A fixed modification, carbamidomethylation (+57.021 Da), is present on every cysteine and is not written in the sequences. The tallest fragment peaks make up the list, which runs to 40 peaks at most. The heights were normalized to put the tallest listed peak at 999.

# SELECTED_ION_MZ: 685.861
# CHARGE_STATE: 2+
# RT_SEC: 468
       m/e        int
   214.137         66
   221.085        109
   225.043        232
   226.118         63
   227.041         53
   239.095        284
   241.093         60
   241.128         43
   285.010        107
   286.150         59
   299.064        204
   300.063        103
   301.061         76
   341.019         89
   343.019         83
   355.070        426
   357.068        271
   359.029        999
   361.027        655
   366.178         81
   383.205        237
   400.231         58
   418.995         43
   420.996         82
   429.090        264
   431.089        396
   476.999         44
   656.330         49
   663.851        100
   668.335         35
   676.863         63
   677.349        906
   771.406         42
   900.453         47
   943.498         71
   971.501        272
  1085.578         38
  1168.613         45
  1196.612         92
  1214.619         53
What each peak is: 400.231 [y3] | 771.406 [y8] | 1085.578 [y10] | 1214.619 [y11] | 286.150 [b2] | 900.453 [b8] | 971.501 [b9] | 1196.612 [b11] | 383.205 [y3-17] | 943.498 [a9] | 1168.613 [a11] | 676.863 [prec-18^2+] | 677.349 [prec-17^2+]
Call: RENK[Lactyl]GATAAPQR - 65%
Measured neutral mass: 1369.707 Da

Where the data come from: The sample was obtained from Homo sapiens. enzyme=trypsin. Note that the data were acquired on Q Exactive HF with HCD fragmentation.